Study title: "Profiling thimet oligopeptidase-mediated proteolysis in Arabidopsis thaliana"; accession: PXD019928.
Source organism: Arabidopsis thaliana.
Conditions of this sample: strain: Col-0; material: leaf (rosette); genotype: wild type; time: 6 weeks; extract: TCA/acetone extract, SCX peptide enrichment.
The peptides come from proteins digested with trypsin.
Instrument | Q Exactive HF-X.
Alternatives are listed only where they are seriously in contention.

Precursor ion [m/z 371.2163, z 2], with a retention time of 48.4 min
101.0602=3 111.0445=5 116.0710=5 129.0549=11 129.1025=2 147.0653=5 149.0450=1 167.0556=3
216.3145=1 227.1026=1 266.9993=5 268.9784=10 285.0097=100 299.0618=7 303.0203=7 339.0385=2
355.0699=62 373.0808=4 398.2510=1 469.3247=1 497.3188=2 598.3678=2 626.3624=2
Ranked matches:
1) GRIAVEP	0.55
Precursor neutral mass: 740.418 Da
Peak assignments:
y1: 116.0710
y2-18: 227.1026
b4: 398.2510
a5: 469.3247
b5: 497.3188
a6: 598.3678
b6: 626.3624